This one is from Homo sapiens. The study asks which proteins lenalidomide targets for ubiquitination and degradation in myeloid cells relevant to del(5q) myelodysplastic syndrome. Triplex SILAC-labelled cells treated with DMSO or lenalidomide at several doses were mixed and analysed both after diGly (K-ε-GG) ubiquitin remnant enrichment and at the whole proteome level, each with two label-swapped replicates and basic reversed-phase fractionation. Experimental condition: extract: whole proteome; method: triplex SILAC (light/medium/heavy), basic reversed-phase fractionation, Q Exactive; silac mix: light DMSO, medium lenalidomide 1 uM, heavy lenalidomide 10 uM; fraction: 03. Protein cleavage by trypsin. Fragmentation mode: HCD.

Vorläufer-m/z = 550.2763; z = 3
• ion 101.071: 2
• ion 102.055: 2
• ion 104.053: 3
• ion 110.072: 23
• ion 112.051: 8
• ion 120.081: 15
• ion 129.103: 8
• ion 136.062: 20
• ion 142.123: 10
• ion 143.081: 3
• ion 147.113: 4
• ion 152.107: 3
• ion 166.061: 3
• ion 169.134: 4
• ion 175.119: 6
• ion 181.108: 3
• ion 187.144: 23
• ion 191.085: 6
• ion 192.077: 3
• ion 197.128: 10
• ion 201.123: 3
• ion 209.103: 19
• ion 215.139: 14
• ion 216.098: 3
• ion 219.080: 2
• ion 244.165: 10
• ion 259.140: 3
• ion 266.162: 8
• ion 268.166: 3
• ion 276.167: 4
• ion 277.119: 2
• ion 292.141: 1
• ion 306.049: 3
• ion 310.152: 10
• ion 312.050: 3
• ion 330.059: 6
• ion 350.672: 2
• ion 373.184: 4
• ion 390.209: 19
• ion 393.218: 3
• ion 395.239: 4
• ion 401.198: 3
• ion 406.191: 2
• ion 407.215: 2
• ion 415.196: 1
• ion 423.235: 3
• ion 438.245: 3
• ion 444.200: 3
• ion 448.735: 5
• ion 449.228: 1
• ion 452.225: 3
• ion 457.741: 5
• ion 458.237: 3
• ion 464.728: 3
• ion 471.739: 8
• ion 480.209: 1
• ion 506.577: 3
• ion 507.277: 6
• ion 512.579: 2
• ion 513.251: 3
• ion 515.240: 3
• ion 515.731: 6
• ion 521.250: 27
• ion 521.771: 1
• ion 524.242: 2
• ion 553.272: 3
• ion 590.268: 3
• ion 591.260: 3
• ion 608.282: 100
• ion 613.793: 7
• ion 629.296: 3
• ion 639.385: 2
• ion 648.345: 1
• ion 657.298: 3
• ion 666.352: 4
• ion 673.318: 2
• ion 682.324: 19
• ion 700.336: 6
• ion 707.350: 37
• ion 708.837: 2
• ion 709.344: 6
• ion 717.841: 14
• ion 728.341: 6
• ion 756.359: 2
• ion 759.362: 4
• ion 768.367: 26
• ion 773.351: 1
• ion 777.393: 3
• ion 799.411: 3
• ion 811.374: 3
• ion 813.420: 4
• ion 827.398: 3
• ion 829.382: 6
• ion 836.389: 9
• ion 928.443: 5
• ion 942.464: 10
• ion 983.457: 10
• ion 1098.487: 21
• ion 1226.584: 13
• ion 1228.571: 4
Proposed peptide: ITAHKDFEVSMNTR
Chance of being right: 99%
Formula: C70H113N21O23S
Share of listed intensity explained: 72%
Cleavages seen: 13 of 13
Source protein: Trimethylguanosine synthase (TGS1, Q96RS0)
Neutral mass: 1647.807 Da
Residues the ladder does not order: none
Matched peaks: imm. E 102.06 | imm. M 104.05 | imm. H 110.07 | imm. F 120.08 | y1 175.12 | internal AH-CO 181.11 | a2 187.14 | internal SM-CO 191.09 | b2-H2O 197.13 | internal AH 209.10 | b2 215.14 | internal NT 216.10 | internal SM 219.08 | y2-NH3 259.14 | internal HK 266.16 | b3-H2O 268.17 | y2 276.17 | internal FE 277.12 | internal TAH-H2O 292.14 | internal TAH 310.15 | y3-NH3 373.18 | y3 390.21 | a4 395.24 | b7^2+ 407.22 | b4 423.24 | internal TAHK 438.25 | internal AHKD 452.23 | b8^2+ 471.74 | y13^3+ 512.58 | y4 521.25 | y5-H2O 590.27 | y5-NH3 591.26 | y5 608.28 | y10^2+ 613.79 | b6-H2O 648.35 | b6 666.35 | y11-H2O^2+ 673.32 | y11^2+ 682.32 | y6 707.35 | y12-H2O^2+ 708.84 | y12^2+ 717.84 | y13-H2O^2+ 759.36 | y13^2+ 768.37 | b7 813.42 | y7 836.39 | b8 942.46 | y8 983.46 | y9 1098.49 | y10 1226.58